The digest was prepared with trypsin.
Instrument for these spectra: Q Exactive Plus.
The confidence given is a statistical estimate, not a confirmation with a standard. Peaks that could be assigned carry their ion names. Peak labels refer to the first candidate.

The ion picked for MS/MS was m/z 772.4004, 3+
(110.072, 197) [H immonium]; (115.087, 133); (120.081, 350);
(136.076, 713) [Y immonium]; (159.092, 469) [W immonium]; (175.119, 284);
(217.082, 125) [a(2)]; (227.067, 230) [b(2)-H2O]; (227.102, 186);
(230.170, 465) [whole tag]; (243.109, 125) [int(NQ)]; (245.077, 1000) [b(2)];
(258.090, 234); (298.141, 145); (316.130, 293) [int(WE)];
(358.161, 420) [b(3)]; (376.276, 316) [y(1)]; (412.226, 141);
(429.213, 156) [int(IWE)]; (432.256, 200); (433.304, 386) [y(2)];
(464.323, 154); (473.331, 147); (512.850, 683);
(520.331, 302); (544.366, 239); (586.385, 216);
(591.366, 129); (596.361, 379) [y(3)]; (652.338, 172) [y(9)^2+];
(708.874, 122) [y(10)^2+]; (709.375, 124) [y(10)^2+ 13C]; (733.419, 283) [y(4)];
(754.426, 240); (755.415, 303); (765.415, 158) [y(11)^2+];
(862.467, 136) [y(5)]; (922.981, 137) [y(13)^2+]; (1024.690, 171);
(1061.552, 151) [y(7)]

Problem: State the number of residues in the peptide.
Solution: Residues: 17.

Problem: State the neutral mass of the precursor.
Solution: Mass (neutral) 2314.179 Da, computed as (m/z − 1.00728) × 3.

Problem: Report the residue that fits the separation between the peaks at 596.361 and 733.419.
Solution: The distance between the peaks is 137.058, which fits the residue mass of histidine (H), 137.059.

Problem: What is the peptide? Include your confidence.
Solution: EDLIWELLNQAQEHYGK[+229.1629]
Confidence: 0.99